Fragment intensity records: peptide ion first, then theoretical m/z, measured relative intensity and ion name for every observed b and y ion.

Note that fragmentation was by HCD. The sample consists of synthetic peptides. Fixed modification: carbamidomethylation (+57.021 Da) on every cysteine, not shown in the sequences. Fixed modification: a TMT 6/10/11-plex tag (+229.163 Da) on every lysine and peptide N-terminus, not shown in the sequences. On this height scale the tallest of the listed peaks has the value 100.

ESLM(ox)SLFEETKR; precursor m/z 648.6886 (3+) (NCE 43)
m/z 1238.6942 (I=11) <y8>
m/z 1151.6622 (I=8) <y7>
m/z 1038.5781 (I=18) <y6>
m/z 906.4804 (I=3) <b6>
m/z 891.5097 (I=15) <y5>
m/z 793.3963 (I=12) <b5>
m/z 762.4671 (I=17) <y4>
m/z 706.3643 (I=11) <b4>
m/z 619.8508 (I=20) <y8^2+>
m/z 576.3347 (I=42) <y7^2+>
m/z 559.3289 (I=71) <b3>
m/z 519.7927 (I=15) <y6^2+>
m/z 446.2448 (I=85) <b2>
m/z 381.7372 (I=60) <y4^2+>
m/z 359.2128 (I=75) <b1>
m/z 317.2159 (I=43) <y3^2+>
m/z 266.6920 (I=17) <y2^2+>
m/z 175.1190 (I=100) <y1>

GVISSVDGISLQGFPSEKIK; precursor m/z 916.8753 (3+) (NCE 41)
m/z 1491.8936 (I=2) <y9>
m/z 1385.7838 (I=2) <b12>
m/z 1363.8350 (I=8) <y8>
m/z 1306.8135 (I=3) <y7>
m/z 1257.7252 (I=4) <b11>
m/z 1159.7451 (I=49) <y6>
m/z 1144.6411 (I=18) <b10>
m/z 1062.6923 (I=8) <y5>
m/z 1057.6091 (I=25) <b9>
m/z 975.6603 (I=8) <y4>
m/z 944.5250 (I=100) <b8>
m/z 931.5612 (I=4) <y13^2+>
m/z 887.5035 (I=76) <b7>
m/z 846.6177 (I=15) <y3>
m/z 802.9924 (I=2) <y10^2+>
m/z 772.4766 (I=29) <b6>
m/z 746.4504 (I=3) <y9^2+>
m/z 682.4211 (I=12) <y8^2+>
m/z 673.4082 (I=72) <b5>
m/z 653.9104 (I=10) <y7^2+>
m/z 586.3762 (I=51) <b4>
m/z 580.3762 (I=72) <y6^2+>
m/z 531.8498 (I=5) <y5^2+>
m/z 499.3441 (I=75) <b3>
m/z 489.3598 (I=27) <y2>
m/z 488.3338 (I=4) <y4^2+>
m/z 423.8125 (I=9) <y3^2+>
m/z 386.2601 (I=97) <b2>
m/z 376.2757 (I=70) <y1>
m/z 287.1917 (I=48) <b1>

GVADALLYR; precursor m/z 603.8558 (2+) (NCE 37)
m/z 920.5200 (I=6) <y8>
m/z 869.5294 (I=38) <b7>
m/z 821.4516 (I=14) <y7>
m/z 756.4453 (I=87) <b6>
m/z 750.4145 (I=8) <y6>
m/z 643.3613 (I=82) <b5>
m/z 635.3875 (I=100) <y5>
m/z 572.3242 (I=89) <b4>
m/z 564.3504 (I=5) <y4>
m/z 457.2972 (I=8) <b3>
m/z 451.2664 (I=5) <y3>
m/z 386.2601 (I=11) <b2>
m/z 338.1823 (I=8) <y2>
m/z 287.1917 (I=11) <b1>
m/z 175.1190 (I=45) <y1>

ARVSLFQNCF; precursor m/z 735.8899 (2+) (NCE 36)
m/z 1170.5724 (I=20) <y9>
m/z 1145.6628 (I=47) <b8>
m/z 1031.6199 (I=56) <b7>
m/z 903.5613 (I=71) <b6>
m/z 756.4929 (I=33) <b5>
m/z 653.3504 (I=25) <b9^2+>
m/z 643.4089 (I=22) <b4>
m/z 573.3351 (I=82) <b8^2+>
m/z 516.3136 (I=100) <b7^2+>
m/z 457.3084 (I=22) <b2>
m/z 452.2843 (I=34) <b6^2+>
m/z 440.1598 (I=8) <y3>
m/z 378.7501 (I=16) <b5^2+>
m/z 326.1169 (I=57) <y2>
m/z 301.2073 (I=17) <b1>
m/z 166.0863 (I=34) <y1>

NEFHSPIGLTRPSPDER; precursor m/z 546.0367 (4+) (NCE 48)
m/z 941.4678 (I=1) <b6>
m/z 757.3831 (I=3) <b4>
m/z 700.3260 (I=13) <y6>
m/z 669.3622 (I=3) <y12^2+>
m/z 620.8359 (I=2) <y11^2+>
m/z 620.3242 (I=47) <b3>
m/z 603.2733 (I=2) <y5>
m/z 564.2938 (I=4) <y10^2+>
m/z 516.2413 (I=3) <y4>
m/z 473.2557 (I=100) <b2>
m/z 471.2375 (I=1) <b6^2+>
m/z 422.7112 (I=5) <b5^2+>
m/z 379.1952 (I=5) <b4^2+>
m/z 344.2131 (I=30) <b1>
m/z 304.1616 (I=83) <y2>
m/z 286.1472 (I=5) <y7^3+>
m/z 175.1190 (I=34) <y1>

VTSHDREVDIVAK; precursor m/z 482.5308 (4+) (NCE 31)
m/z 769.4042 (I=1) <b5>
m/z 740.9015 (I=5) <b11^2+>
m/z 691.3673 (I=40) <b10^2+>
m/z 634.8253 (I=100) <b9^2+>
m/z 577.3118 (I=1) <b8^2+>
m/z 546.3813 (I=8) <y3>
m/z 527.7776 (I=1) <b7^2+>
m/z 447.3128 (I=57) <y2>
m/z 423.5526 (I=32) <b9^3+>
m/z 385.2057 (I=1) <b5^2+>
m/z 376.2757 (I=19) <y1>
m/z 224.1601 (I=1) <y2^2+>

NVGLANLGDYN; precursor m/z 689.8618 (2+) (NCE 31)
m/z 1246.6630 (I=3) <b10>
m/z 1083.5996 (I=77) <b9>
m/z 968.5726 (I=10) <b8>
m/z 911.5512 (I=28) <b7>
m/z 798.4671 (I=100) <b6>
m/z 684.4242 (I=72) <b5>
m/z 613.3871 (I=67) <b4>
m/z 581.2566 (I=7) <y5>
m/z 500.3030 (I=22) <b3>
m/z 468.1725 (I=5) <y4>
m/z 443.2816 (I=19) <b2>
m/z 344.2131 (I=12) <b1>
m/z 296.1241 (I=45) <y2>
m/z 133.0608 (I=30) <y1>

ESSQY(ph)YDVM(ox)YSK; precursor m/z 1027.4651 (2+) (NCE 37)
m/z 1281.5238 (I=26) <b8>
m/z 1182.4553 (I=76) <b7>
m/z 1150.5652 (I=3) <y7>
m/z 1067.4285 (I=16) <b6>
m/z 904.3651 (I=30) <b5>
m/z 872.4749 (I=10) <y5>
m/z 773.4065 (I=8) <y4>
m/z 661.3354 (I=53) <b4>
m/z 626.3711 (I=60) <y3>
m/z 533.2769 (I=36) <b3>
m/z 463.3078 (I=74) <y2>
m/z 446.2448 (I=53) <b2>
m/z 376.2757 (I=76) <y1>
m/z 359.2128 (I=100) <b1>

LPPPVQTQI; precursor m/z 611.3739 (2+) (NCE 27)
m/z 962.5872 (I=21) <b7>
m/z 879.4935 (I=12) <y8>
m/z 861.5396 (I=57) <b6>
m/z 733.4810 (I=100) <b5>
m/z 489.2667 (I=8) <y4>
m/z 440.3070 (I=13) <b2>
m/z 361.2082 (I=22) <y3>
m/z 343.2543 (I=44) <b1>
m/z 260.1605 (I=21) <y2>

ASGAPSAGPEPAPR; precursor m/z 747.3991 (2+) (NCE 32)
m/z 1222.6266 (I=10) <b12>
m/z 1193.5909 (I=26) <y13>
m/z 1151.5895 (I=1) <b11>
m/z 1106.5588 (I=12) <y12>
m/z 1054.5366 (I=54) <b10>
m/z 1049.5375 (I=5) <y11>
m/z 978.5003 (I=44) <y10>
m/z 881.4476 (I=3) <y9>
m/z 828.4413 (I=18) <b8>
m/z 794.4155 (I=5) <y8>
m/z 771.4199 (I=16) <b7>
m/z 723.3784 (I=11) <y7>
m/z 700.3827 (I=9) <b6>
m/z 666.3569 (I=6) <y6>
m/z 613.3507 (I=2) <b5>
m/z 516.2979 (I=59) <b4>
m/z 489.7538 (I=2) <y10^2+>
m/z 445.2608 (I=15) <b3>
m/z 440.2616 (I=100) <y4>
m/z 388.2393 (I=14) <b2>
m/z 301.2073 (I=32) <b1>
m/z 272.1717 (I=10) <y2>
m/z 175.1190 (I=5) <y1>

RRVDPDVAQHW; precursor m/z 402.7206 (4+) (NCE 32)
m/z 852.3999 (I=4) <y7>
m/z 756.4678 (I=2) <b4>
m/z 755.3471 (I=1) <y6>
m/z 640.3202 (I=2) <y5>
m/z 633.8594 (I=4) <b9^2+>
m/z 569.8301 (I=8) <b8^2+>
m/z 541.2518 (I=5) <y4>
m/z 534.3116 (I=5) <b7^2+>
m/z 484.7774 (I=24) <b6^2+>
m/z 470.2146 (I=1) <y3>
m/z 426.7036 (I=1) <y7^2+>
m/z 380.2225 (I=1) <b8^3+>
m/z 378.7375 (I=33) <b4^2+>
m/z 342.1561 (I=13) <y2>
m/z 323.5207 (I=21) <b6^3+>
m/z 321.2241 (I=2) <b3^2+>
m/z 271.6898 (I=2) <b2^2+>
m/z 252.8275 (I=100) <b4^3+>
m/z 214.4851 (I=1) <b3^3+>
m/z 205.0972 (I=2) <y1>
m/z 181.4623 (I=3) <b2^3+>

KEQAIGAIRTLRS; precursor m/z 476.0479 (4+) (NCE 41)
m/z 915.5664 (I=2) <b4>
m/z 873.5265 (I=2) <y8>
m/z 713.4507 (I=3) <b9^2+>
m/z 657.8781 (I=6) <y12^2+>
m/z 635.4002 (I=4) <b8^2+>
m/z 593.3568 (I=10) <y11^2+>
m/z 578.8582 (I=28) <b7^2+>
m/z 547.3469 (I=11) <b11^3+>
m/z 543.3396 (I=79) <b6^2+>
m/z 529.3275 (I=24) <y10^2+>
m/z 514.8289 (I=22) <b5^2+>
m/z 509.6521 (I=4) <b10^3+>
m/z 493.8089 (I=5) <y9^2+>
m/z 475.9696 (I=10) <b9^3+>
m/z 458.2868 (I=89) <b4^2+>
m/z 437.2669 (I=8) <y8^2+>
m/z 422.7683 (I=100) <b3^2+>
m/z 375.2350 (I=11) <y3>
m/z 373.2376 (I=2) <y6^2+>
m/z 358.7390 (I=44) <b2^2+>
m/z 353.2207 (I=2) <y10^3+>
m/z 316.6956 (I=2) <y5^2+>
m/z 294.2177 (I=15) <b1^2+>
m/z 262.1510 (I=7) <y2>
m/z 106.0499 (I=5) <y1>